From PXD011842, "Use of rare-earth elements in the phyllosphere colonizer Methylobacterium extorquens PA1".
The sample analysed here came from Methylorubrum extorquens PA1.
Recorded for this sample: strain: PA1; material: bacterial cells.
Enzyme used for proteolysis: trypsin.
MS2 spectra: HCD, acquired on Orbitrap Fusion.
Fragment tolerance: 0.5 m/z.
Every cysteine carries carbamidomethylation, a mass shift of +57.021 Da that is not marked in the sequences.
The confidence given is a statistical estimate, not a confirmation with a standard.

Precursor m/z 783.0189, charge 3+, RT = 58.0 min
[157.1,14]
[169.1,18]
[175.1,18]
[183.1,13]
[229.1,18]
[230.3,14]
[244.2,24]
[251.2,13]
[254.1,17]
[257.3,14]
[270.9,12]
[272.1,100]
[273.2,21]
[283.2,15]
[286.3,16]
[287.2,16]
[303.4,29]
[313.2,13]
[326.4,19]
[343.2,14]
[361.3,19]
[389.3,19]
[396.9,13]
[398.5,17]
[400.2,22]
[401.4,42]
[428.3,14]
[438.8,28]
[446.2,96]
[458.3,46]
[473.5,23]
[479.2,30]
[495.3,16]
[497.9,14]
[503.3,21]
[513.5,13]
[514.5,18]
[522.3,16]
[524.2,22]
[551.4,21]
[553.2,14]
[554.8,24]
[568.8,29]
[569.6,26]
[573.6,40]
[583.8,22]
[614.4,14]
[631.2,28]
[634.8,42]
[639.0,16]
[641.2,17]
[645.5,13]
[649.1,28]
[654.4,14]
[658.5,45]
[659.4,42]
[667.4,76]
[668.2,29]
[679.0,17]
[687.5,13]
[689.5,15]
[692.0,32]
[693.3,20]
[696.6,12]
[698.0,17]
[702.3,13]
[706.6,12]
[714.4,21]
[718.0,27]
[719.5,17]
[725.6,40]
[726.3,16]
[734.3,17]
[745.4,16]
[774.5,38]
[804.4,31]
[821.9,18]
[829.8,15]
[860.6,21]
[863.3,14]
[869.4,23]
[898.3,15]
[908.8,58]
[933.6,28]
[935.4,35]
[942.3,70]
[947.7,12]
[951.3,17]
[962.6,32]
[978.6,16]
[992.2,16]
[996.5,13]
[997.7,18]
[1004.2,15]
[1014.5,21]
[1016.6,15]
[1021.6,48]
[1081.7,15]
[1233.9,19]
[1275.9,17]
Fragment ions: 272.1: y(2) +PR, 401.4: y(3) +E, 458.3: y(4) +G, 303.4: y(5)^2 +F, 706.6: y(6) +T, 908.8: y(8) +SD, 1021.6: y(9) +L, 667.4: y(13)^2, 718.0: y(14)^2 +T, 446.2: b(5), 1014.5: b(12), 428.3: b(5)-H2O, 175.1: y(1) or a(2)
Leading candidate: SDGGEPGQGGATPGGTLSDTFGEPR (90%)
Elemental formula: C96H147N29O40 | Calculated mass: 2346.0360 Da | Explained intensity: 25% | Backbone bonds with an ion: 10 of 24 | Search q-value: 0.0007 | Order taken from the database: S1-E5, P6-A11, P13-T16, S18-D19, P24-R25